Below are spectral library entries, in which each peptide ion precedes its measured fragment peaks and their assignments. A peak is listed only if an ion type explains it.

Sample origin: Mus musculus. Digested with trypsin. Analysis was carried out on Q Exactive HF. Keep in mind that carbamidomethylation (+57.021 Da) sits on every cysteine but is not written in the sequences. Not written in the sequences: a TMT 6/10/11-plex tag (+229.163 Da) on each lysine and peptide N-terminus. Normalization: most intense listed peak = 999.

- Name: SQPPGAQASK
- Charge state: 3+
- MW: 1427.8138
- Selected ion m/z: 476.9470
445.26 = 999 b2; 463.31 = 460 y2; 534.35 = 316 y3; 696.39 = 264 b5; 230.17 = 263 whole tag;
376.28 = 255 y1; 317.20 = 190 b1; 417.27 = 181 a2; 427.25 = 88 b2-H2O; 101.07 = 87 Q immonium;
155.08 = 83 int. PG; 767.43 = 82 b6; 645.38 = 81 y4-NH3; 739.43 = 73 a6; 662.41 = 59 y4;
252.13 = 51 int. PPG; 322.70 = 50 y4-H2O 2+; 444.26 = 47 y7 2+; 542.31 = 41 b3; 790.46 = 38 y6;
323.17 = 33 int. QPP; 354.18 = 32 int. PGAQ; 451.23 = 32 int. PPGAQ; 668.40 = 31 a5; 289.21 = 30 a1;
773.44 = 28 y6-NH3; 200.10 = 27 int. AQ; 679.36 = 26 b5-NH3
P(correct): 99%

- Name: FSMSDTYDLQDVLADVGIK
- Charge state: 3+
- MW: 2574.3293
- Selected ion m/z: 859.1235
1176.51 = 999 b8; 376.28 = 911 y1; 546.38 = 840 y3; 797.37 = 700 b5; 230.17 = 606 whole tag;
898.42 = 516 b6; 136.08 = 470 Y immonium; 645.45 = 392 y4; 244.09 = 313 int. QD; 489.36 = 309 y2;
760.48 = 296 y5; 831.52 = 268 y6; 595.31 = 200 b3; 944.60 = 190 y7; 1061.48 = 185 b7;
880.41 = 173 b6-H2O; 201.12 = 166 int. DL-CO; 357.18 = 165 int. DLQ; 682.34 = 163 b4; 279.10 = 144 int. YD;
1289.60 = 143 b9; 464.27 = 132 b2; 377.24 = 111 b1; 380.15 = 95 int. DTY; 242.15 = 89 int. LQ;
1033.49 = 83 a7; 120.08 = 81 F immonium; 101.07 = 73 Q immonium; 229.12 = 73 int. DL; 343.16 = 67 int. QDV;
300.16 = 66 int. LAD; 1158.50 = 61 b8-H2O; 1532.68 = 61 b11
P(correct): 99%